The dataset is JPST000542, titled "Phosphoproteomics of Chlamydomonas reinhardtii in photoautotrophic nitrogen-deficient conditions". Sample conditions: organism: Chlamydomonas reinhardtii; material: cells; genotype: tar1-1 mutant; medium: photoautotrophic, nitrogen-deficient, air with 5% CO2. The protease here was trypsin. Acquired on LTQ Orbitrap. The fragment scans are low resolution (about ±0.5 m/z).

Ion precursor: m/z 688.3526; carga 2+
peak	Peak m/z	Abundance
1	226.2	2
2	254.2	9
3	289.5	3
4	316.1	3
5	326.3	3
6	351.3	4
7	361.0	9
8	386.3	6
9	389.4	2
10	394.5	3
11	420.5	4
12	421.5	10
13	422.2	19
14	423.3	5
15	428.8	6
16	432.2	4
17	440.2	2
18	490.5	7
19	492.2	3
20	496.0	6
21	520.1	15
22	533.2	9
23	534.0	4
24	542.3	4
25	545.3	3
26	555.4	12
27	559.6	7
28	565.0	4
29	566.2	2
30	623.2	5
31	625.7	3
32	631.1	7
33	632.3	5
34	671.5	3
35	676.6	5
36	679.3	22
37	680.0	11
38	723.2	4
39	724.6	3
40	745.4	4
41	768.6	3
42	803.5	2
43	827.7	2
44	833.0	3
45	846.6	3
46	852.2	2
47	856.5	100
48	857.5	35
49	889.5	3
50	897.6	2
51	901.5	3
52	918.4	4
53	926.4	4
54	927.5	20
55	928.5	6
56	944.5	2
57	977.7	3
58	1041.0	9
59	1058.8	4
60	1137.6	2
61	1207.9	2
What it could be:
#1 APS[Phospho]LAPLLTAADR	99%
Mods: phosphorylation on S3
Calculated mass: 1374.6908 Da
Share of listed intensity explained: 63%
Cleavages seen: 5 of 12
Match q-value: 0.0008
Order taken from the database: A1-L4, P6-L8, A11-R13
Peak labels: b4-H3PO4 at 351.3; y3 at 361.0; b5-H3PO4 at 422.2; b5-H3PO4 iso1 at 423.3; y8++ at 428.8; y4 at 432.2; a5 at 492.2; b5 at 520.1; y5 at 533.2; y11-H3PO4++ at 555.4; b7-H3PO4 at 632.3; precursor-H2O++ at 679.3; b8-H3PO4 at 745.4; b9-H3PO4 at 846.6; y8 at 856.5; y8 iso1 at 857.5; b9-H2O at 926.4; y9 at 927.5; y9 iso1 at 928.5; b9 at 944.5